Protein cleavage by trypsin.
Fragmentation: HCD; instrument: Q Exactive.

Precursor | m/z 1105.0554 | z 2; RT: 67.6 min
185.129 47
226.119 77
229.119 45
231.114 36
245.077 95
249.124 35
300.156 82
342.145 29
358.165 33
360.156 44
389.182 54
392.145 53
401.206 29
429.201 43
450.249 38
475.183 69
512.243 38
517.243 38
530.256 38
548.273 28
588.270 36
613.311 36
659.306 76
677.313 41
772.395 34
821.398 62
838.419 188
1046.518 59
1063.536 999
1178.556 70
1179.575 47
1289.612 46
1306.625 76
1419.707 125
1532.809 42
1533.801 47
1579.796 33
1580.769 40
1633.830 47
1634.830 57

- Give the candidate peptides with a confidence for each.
  ALDEFTIIQDPQPQYQFR (99%)

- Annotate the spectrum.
  y3 at 450.249, y4 at 613.311, y6 at 838.419, y8 at 1063.536, y9 at 1178.556, y10 at 1306.625, y11 at 1419.707, y12 at 1532.809, y13 at 1633.830, b2 at 185.129, b3 at 300.156, b4 at 429.201, b6 at 677.313, y6-NH3 at 821.398, y8-NH3 at 1046.518, y10-NH3 at 1289.612, b6-H2O at 659.306, b7-H2O at 772.395, a4 at 401.206, PQ internal at 226.119, LD internal at 229.119, FT-H2O internal at 231.114, DE internal at 245.077, FT internal at 249.124, LDE internal at 358.165, PQY internal at 389.182, DEF internal at 392.145, QPQY internal at 517.243, y12 isotope at 1533.801, y13 isotope at 1634.830